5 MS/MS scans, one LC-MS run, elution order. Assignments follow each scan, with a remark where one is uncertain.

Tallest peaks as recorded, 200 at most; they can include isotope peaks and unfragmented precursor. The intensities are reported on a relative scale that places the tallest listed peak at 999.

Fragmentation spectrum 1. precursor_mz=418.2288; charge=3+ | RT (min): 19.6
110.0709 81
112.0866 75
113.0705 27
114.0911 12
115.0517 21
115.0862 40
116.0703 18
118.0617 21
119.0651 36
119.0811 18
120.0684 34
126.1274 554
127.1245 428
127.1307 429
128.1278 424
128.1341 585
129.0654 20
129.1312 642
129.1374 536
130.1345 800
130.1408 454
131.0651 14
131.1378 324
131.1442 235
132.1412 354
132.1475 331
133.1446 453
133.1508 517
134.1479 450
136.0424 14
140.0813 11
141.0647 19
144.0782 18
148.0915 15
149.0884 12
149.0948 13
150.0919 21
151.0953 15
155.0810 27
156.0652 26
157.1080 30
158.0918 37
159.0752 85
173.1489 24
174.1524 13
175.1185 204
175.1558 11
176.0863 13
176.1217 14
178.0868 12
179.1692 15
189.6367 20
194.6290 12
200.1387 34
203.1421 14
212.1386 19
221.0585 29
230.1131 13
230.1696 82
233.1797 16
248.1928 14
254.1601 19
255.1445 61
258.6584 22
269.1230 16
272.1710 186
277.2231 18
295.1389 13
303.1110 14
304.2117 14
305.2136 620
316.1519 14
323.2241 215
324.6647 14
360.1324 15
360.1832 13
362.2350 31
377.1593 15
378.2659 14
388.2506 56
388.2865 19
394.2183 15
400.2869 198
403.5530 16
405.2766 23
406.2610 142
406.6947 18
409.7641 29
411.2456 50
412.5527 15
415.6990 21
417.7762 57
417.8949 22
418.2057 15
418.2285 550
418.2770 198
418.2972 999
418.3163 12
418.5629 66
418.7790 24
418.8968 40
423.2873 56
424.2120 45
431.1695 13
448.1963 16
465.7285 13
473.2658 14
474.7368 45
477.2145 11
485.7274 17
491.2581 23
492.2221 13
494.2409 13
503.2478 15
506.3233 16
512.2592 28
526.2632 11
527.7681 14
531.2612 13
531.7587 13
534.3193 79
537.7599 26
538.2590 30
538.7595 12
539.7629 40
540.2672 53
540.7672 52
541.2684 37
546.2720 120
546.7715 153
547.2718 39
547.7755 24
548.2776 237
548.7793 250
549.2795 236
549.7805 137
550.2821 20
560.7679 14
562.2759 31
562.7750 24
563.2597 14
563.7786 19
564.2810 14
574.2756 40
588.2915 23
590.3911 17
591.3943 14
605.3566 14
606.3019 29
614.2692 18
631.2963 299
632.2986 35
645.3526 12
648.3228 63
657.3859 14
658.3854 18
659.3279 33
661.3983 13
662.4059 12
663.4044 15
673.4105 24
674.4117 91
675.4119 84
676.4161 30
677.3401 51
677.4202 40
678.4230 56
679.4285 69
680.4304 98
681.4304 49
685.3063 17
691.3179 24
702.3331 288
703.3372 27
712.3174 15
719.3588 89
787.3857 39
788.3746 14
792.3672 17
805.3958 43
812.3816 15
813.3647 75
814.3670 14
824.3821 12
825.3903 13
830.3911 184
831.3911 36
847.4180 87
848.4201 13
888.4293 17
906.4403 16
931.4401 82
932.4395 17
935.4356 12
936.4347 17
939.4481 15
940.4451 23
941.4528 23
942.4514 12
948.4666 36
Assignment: [+304.2071]-TQAGM[+31.9898]RPR
Certainty: fairly high, 90%
Protein match: Collagen alpha-1(XII) chain (COL12A1, Q99715)
Species: Homo sapiens
Precursor neutral mass: 1251.665 Da
Explained peaks: 112.0866 (imm R-NH3), 126.1274 (reporter), 127.1245 (reporter), 127.1307 (reporter), 128.1278 (reporter), 128.1341 (reporter), 129.1312 (reporter), 129.1374 (reporter), 130.1345 (reporter), 130.1408 (reporter), 131.1378 (reporter), 131.1442 (reporter), 132.1412 (reporter), 132.1475 (reporter), 133.1446 (reporter), 133.1508 (reporter), 134.1479 (reporter), 157.1080 (y1-H2O), 158.0918 (y1-NH3), 175.1185 (y1), 176.1217 (y1 isotope), 254.1601 (y2-H2O), 255.1445 (y2-NH3), 272.1710 (y2), 305.2136 (intact tag), 316.1519 (y5-NH3(2+)), 324.6647 (y5(2+)), 360.1832 (y6(2+)), 377.1593 (GM[+31.9898]R internal), 378.2659 (a1), 406.2610 (b1), 411.2456 (y3-NH3), 412.5527 (p-NH3(3+)), 415.6990 (y7-NH3(2+)), 418.2285 (p(3+)), 424.2120 (y7(2+)), 448.1963 (AGM[+31.9898]R internal), 491.2581 (b6(2+)), 506.3233 (a2), 534.3193 (b2), 574.2756 (y4-NH3), 605.3566 (b3), 631.2963 (y5-NH3), 632.2986 (y5-NH3 isotope), 645.3526 (b4-NH3), 648.3228 (y5), 702.3331 (y6-NH3), 703.3372 (y6-NH3 isotope), 719.3588 (y6), 830.3911 (y7-NH3), 831.3911 (y7-NH3 isotope), 847.4180 (y7), 848.4201 (y7 isotope)

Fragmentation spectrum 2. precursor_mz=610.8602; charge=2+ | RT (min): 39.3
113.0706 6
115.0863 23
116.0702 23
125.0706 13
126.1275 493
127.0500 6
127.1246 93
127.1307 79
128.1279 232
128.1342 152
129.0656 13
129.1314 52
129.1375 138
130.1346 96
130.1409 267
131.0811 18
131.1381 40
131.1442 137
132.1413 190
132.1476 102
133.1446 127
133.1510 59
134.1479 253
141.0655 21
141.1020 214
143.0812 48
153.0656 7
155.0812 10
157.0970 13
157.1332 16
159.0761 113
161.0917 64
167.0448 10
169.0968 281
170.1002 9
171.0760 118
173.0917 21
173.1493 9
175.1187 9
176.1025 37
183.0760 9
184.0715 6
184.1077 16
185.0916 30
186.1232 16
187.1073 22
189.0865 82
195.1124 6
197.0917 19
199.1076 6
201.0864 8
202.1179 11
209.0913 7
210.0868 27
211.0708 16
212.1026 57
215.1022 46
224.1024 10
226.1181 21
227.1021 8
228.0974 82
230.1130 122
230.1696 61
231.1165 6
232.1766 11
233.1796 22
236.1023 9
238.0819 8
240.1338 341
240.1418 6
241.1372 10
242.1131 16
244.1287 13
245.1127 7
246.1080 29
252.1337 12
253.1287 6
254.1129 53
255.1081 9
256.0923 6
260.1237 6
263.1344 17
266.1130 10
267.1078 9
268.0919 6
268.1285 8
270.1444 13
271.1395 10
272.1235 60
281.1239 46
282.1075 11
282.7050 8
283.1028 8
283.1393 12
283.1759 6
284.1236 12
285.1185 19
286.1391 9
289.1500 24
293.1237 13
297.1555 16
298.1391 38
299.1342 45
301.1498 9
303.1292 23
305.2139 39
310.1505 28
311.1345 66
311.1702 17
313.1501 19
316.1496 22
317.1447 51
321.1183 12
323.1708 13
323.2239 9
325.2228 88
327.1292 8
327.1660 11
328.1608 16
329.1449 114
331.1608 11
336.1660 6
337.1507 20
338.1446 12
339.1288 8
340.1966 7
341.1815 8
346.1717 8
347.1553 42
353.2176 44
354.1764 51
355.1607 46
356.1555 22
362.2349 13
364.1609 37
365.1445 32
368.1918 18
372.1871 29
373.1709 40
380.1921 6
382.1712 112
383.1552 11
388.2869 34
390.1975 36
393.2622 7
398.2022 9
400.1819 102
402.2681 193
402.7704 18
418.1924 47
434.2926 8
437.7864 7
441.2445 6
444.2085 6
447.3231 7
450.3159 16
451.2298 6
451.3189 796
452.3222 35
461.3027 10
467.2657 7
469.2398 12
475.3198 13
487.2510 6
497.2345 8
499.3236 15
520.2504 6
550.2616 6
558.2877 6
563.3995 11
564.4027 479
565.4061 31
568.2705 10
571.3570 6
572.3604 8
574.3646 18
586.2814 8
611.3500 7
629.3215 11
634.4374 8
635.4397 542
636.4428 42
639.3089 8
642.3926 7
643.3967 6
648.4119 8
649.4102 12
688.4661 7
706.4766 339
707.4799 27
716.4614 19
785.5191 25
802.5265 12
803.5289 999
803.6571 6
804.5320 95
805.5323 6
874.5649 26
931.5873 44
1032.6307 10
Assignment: TSTGAPAAIK[+304.2071]
Certainty: high, 99%
Protein match: Macrophage-capping protein (CAPG, P40121)
Species: Homo sapiens
Precursor neutral mass: 1219.706 Da
Explained peaks: 115.0863 (AA-CO internal), 126.1275 (reporter), 127.1246 (reporter), 127.1307 (reporter), 128.1279 (reporter), 128.1342 (reporter), 129.0656 (GA internal), 129.1314 (reporter), 129.1375 (reporter), 130.1346 (reporter), 130.1409 (reporter), 131.0811 (TG-CO internal), 131.1381 (reporter), 131.1442 (reporter), 132.1413 (reporter), 132.1476 (reporter), 133.1446 (reporter), 133.1510 (reporter), 134.1479 (reporter), 141.0655 (TG-H2O internal), 141.1020 (AP-CO internal), 143.0812 (AA internal), 159.0761 (TG internal), 161.0917 (a2), 169.0968 (AP internal), 170.1002 (AP internal isotope), 171.0760 (b2-H2O), 189.0865 (b2), 212.1026 (TGA-H2O internal), 226.1181 (GAP internal), 228.0974 (STG-H2O internal), 230.1130 (TGA internal), 231.1165 (TGA internal isotope), 240.1338 (APA internal), 241.1372 (APA internal isotope), 246.1080 (STG internal), 272.1235 (b3-H2O), 297.1555 (GAPA internal), 305.2139 (intact tag), 311.1702 (APAA internal), 317.1447 (STGA internal), 327.1660 (TGAP internal), 329.1449 (b4-H2O), 347.1553 (b4), 353.2176 (PAAI internal), 390.1975 (a5), 400.1819 (b5-H2O), 402.2681 (y5(2+)), 402.7704 (y5(2+) isotope), 418.1924 (b5), 434.2926 (y1-NH3), 437.7864 (y6(2+)), 451.3189 (y1), 452.3222 (y1 isotope), 497.2345 (b6-H2O), 558.2877 (a7), 564.4027 (y2), 565.4061 (y2 isotope), 568.2705 (b7-H2O), 586.2814 (b7), 635.4397 (y3), 636.4428 (y3 isotope), 639.3089 (b8-H2O), 688.4661 (y4-H2O), 706.4766 (y4), 707.4799 (y4 isotope), 803.5289 (y5), 804.5320 (y5 isotope), 805.5323 (y5 2nd isotope), 874.5649 (y6), 931.5873 (y7), 1032.6307 (y8)

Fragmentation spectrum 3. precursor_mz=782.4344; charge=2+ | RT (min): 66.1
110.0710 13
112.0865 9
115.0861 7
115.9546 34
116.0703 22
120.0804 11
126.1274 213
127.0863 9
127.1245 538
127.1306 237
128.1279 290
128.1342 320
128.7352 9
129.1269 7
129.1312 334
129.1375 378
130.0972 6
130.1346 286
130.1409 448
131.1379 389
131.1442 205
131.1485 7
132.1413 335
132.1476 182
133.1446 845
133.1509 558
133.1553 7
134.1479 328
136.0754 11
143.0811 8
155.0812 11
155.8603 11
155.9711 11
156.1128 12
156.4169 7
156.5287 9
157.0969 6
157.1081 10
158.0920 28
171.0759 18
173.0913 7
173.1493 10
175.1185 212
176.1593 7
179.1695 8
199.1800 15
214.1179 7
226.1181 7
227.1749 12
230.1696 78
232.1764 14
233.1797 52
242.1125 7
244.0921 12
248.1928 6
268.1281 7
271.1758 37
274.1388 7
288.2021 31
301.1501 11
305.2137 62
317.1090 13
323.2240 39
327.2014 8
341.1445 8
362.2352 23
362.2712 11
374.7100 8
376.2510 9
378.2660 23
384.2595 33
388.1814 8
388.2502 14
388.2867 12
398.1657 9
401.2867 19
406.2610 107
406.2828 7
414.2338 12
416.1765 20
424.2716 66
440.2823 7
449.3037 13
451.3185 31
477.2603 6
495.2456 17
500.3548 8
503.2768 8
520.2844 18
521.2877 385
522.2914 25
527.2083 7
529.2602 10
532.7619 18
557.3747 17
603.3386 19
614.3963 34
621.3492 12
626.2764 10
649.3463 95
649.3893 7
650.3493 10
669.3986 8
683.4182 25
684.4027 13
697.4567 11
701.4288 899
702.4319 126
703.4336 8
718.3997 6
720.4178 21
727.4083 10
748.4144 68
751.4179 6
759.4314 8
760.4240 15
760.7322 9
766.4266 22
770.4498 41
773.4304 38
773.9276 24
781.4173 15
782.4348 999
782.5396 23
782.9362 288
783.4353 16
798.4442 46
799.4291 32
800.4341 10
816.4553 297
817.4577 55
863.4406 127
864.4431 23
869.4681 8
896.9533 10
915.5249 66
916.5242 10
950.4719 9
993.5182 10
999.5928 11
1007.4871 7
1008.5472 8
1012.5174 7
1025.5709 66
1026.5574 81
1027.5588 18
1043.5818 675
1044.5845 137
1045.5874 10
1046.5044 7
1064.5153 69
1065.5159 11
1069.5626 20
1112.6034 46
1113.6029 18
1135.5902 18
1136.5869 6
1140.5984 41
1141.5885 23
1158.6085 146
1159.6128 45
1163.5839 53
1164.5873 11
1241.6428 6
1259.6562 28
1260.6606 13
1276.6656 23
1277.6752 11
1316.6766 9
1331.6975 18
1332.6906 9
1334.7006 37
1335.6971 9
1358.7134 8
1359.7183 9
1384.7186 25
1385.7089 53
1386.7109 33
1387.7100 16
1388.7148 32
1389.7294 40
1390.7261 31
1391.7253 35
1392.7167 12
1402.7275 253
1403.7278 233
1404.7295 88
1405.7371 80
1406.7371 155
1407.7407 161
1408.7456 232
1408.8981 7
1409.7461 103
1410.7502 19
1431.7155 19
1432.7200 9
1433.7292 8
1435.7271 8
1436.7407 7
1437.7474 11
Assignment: [+304.2071]-TN[+0.9840]QVN[+0.9840]SGGVLLR
Certainty: high, 99%
Protein match: Complement C1q subcomponent subunit C (C1QC, P02747)
Species: Homo sapiens
Precursor neutral mass: 1562.854 Da
Explained peaks: 112.0865 (imm R-NH3), 126.1274 (reporter), 127.1245 (reporter), 127.1306 (reporter), 128.1279 (reporter), 128.1342 (reporter), 129.1269 (reporter), 129.1312 (reporter), 129.1375 (reporter), 130.1346 (reporter), 130.1409 (reporter), 131.1379 (reporter), 131.1442 (reporter), 131.1485 (reporter), 132.1413 (reporter), 132.1476 (reporter), 133.1446 (reporter), 133.1509 (reporter), 133.1553 (reporter), 134.1479 (reporter), 157.0969 (GV internal), 157.1081 (y1-H2O), 158.0920 (y1-NH3), 175.1185 (y1), 199.1800 (LL-CO internal), 214.1179 (GGV internal), 227.1749 (LL internal), 244.0921 (N[+0.9840]Q internal), 271.1758 (y2-NH3), 288.2021 (y2), 301.1501 (SGGV internal), 305.2137 (intact tag), 317.1090 (N[+0.9840]SGG internal), 327.2014 (GGVL internal), 378.2660 (a1), 384.2595 (y3-NH3), 401.2867 (y3), 406.2610 (b1), 500.3548 (y4), 503.2768 (b2-H2O), 521.2877 (b2), 522.2914 (b2 isotope), 557.3747 (y5), 614.3963 (y6), 621.3492 (a3), 649.3463 (b3), 650.3493 (b3 isotope), 683.4182 (y7-H2O), 684.4027 (y7-NH3), 701.4288 (y7), 702.4319 (y7 isotope), 703.4336 (y7 2nd isotope), 720.4178 (a4), 748.4144 (b4), 773.4304 (p-H2O(2+)), 773.9276 (p-H2O(2+) isotope), 782.4348 (p(2+)), 782.9362 (p(2+) isotope), 783.4353 (p(2+) 2nd isotope), 798.4442 (y8-H2O), 799.4291 (y8-NH3), 800.4341 (y8-NH3 isotope), 816.4553 (y8), 817.4577 (y8 isotope), 863.4406 (b5), 864.4431 (b5 isotope), 915.5249 (y9), 916.5242 (y9 isotope), 950.4719 (b6), 1007.4871 (b7), 1025.5709 (y10-H2O), 1026.5574 (y10-NH3), 1027.5588 (y10-NH3 isotope), 1043.5818 (y10), 1044.5845 (y10 isotope), 1045.5874 (y10 2nd isotope), 1046.5044 (b8-H2O), 1064.5153 (b8), 1065.5159 (b8 isotope), 1135.5902 (a9), 1136.5869 (a9 isotope), 1140.5984 (y11-H2O), 1158.6085 (y11), 1159.6128 (y11 isotope), 1163.5839 (b9), 1164.5873 (b9 isotope), 1276.6656 (b10), 1277.6752 (b10 isotope)

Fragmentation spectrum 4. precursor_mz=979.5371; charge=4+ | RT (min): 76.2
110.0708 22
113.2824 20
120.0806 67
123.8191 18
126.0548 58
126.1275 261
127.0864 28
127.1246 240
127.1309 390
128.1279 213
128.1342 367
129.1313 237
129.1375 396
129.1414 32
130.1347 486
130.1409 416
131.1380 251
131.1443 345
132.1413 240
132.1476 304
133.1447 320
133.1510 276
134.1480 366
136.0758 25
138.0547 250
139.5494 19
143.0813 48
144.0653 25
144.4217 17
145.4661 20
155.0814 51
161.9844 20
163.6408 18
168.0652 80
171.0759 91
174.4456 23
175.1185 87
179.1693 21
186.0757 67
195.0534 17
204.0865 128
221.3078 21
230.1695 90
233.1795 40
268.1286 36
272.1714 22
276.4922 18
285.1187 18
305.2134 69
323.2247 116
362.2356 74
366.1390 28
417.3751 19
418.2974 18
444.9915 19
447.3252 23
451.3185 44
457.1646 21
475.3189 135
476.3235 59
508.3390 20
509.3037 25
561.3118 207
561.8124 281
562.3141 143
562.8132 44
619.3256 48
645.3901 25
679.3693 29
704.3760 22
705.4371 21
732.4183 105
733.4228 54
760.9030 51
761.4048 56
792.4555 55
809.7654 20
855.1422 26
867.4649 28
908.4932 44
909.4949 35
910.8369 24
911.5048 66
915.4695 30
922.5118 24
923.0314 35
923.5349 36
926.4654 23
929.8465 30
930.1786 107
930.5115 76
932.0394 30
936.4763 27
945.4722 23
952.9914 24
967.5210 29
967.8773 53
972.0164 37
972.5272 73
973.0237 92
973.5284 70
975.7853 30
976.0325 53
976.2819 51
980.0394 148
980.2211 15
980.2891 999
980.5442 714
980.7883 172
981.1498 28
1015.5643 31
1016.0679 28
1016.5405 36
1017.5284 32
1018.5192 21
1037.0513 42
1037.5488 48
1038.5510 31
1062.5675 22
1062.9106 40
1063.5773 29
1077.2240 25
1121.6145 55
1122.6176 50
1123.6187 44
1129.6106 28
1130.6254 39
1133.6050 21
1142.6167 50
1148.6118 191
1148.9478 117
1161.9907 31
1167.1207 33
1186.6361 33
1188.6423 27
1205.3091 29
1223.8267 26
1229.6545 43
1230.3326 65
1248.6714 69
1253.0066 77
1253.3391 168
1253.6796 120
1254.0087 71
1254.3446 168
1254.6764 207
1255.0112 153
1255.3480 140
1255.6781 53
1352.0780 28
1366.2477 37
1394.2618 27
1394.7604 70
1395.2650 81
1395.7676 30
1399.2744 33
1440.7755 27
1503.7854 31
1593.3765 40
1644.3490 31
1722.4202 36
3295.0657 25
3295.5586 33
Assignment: [+304.2071]-GLP[+15.9949]GSP[+15.9949]GNIGPAGK[+304.2071]EGPVGLP[+15.9949]GIDGRP[+15.9949]GPIGPAGAR
Certainty: very low, 30%
Precursor neutral mass: 3914.119 Da
Explained peaks: 126.1275 (reporter), 127.1246 (reporter), 127.1309 (reporter), 128.1279 (reporter), 128.1342 (reporter), 129.1313 (reporter), 129.1375 (reporter), 129.1414 (reporter), 130.1347 (reporter), 130.1409 (reporter), 131.1380 (reporter), 131.1443 (reporter), 132.1413 (reporter), 132.1476 (reporter), 133.1447 (reporter), 133.1510 (reporter), 134.1480 (reporter), 175.1185 (y1), 305.2134 (intact tag), 362.2356 (b1), 447.3252 (a2), 475.3189 (b2), 476.3235 (b2 isotope), 561.3118 (y12(2+)), 561.8124 (y12(2+) isotope), 562.3141 (y12(2+) 2nd isotope), 562.8132 (y12(2+) 3rd isotope), 645.3901 (b4), 732.4183 (b5), 733.4228 (b5 isotope), 908.4932 (y10), 909.4949 (y10 isotope), 972.0164 (y21(2+)), 1015.5643 (b16(2+)), 1016.0679 (b16(2+) isotope), 1016.5405 (b8), 1121.6145 (y12), 1122.6176 (y12 isotope), 1123.6187 (y12 2nd isotope), 1129.6106 (b9), 1186.6361 (b10)

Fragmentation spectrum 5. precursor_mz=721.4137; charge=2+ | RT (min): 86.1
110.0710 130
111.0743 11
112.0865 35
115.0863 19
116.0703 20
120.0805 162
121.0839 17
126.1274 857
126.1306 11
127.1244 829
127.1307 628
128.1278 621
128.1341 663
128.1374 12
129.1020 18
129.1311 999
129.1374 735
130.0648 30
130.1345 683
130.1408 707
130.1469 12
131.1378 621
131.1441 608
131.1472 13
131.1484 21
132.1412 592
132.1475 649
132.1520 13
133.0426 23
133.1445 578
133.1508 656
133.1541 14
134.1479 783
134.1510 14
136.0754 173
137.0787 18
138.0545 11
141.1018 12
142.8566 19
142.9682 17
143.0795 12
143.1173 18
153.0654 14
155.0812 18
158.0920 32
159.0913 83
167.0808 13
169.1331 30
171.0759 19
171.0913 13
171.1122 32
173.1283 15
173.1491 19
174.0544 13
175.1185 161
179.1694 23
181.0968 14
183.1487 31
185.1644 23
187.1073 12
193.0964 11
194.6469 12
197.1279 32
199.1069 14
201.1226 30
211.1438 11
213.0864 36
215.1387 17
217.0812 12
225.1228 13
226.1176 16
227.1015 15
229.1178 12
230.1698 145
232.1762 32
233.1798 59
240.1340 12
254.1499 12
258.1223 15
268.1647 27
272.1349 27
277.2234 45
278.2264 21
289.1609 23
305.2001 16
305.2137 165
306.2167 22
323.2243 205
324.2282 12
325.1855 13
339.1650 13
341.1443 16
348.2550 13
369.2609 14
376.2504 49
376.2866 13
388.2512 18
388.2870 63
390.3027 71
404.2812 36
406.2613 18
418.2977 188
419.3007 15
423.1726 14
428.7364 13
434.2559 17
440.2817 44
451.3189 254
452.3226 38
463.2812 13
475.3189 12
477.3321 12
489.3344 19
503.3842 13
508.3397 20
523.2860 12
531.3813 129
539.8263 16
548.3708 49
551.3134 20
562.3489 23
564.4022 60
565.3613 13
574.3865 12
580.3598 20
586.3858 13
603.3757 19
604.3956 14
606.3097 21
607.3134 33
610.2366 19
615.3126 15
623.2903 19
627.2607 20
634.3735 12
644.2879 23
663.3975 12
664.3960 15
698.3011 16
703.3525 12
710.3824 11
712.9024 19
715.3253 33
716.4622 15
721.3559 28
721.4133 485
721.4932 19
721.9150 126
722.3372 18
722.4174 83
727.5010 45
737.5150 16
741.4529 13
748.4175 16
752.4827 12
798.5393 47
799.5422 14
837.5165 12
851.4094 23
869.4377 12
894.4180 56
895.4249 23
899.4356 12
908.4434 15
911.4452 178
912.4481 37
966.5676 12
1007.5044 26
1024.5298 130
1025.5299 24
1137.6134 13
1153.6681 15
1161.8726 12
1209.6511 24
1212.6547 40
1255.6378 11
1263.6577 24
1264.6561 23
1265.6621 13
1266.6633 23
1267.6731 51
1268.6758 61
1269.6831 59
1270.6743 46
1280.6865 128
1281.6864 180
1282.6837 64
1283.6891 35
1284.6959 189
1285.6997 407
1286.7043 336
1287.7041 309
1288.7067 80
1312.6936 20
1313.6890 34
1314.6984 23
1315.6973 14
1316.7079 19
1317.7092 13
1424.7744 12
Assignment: [+304.2071]-ILPVAW[+31.9898]HNR
Certainty: fairly high, 90%
Protein match: Lactadherin (MFGE8, Q08431)
Species: Homo sapiens
Precursor neutral mass: 1440.813 Da
Explained peaks: 110.0710 (imm H), 111.0743 (imm H isotope), 112.0865 (imm R-NH3), 126.1274 (reporter), 126.1306 (reporter), 127.1244 (reporter), 127.1307 (reporter), 128.1278 (reporter), 128.1341 (reporter), 128.1374 (reporter), 129.1311 (reporter), 129.1374 (reporter), 130.1345 (reporter), 130.1408 (reporter), 130.1469 (reporter), 131.1378 (reporter), 131.1441 (reporter), 131.1472 (reporter), 131.1484 (reporter), 132.1412 (reporter), 132.1475 (reporter), 132.1520 (reporter), 133.1445 (reporter), 133.1508 (reporter), 133.1541 (reporter), 134.1479 (reporter), 134.1510 (reporter), 158.0920 (y1-NH3), 159.0913 (imm W), 175.1185 (y1), 268.1647 (PVA internal), 272.1349 (y2-NH3), 289.1609 (y2), 305.2137 (intact tag), 306.2167 (intact tag isotope), 390.3027 (a1), 418.2977 (b1), 419.3007 (b1 isotope), 503.3842 (a2), 531.3813 (b2), 623.2903 (PVAW[+31.9898]H internal), 627.2607 (y4-NH3), 644.2879 (y4), 698.3011 (y5-NH3), 712.9024 (p-NH3(2+)), 715.3253 (y5), 721.4133 (p(2+)), 721.9150 (p(2+) isotope), 722.4174 (p(2+) 2nd isotope), 727.5010 (b4), 798.5393 (b5), 799.5422 (b5 isotope), 894.4180 (y7-NH3), 895.4249 (y7-NH3 isotope), 911.4452 (y7), 912.4481 (y7 isotope), 1007.5044 (y8-NH3), 1024.5298 (y8), 1025.5299 (y8 isotope), 1153.6681 (b7)

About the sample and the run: The specimen is from Homo sapiens. Proteolytic enzyme: trypsin. Instrument: Orbitrap Exploris 480, HCD.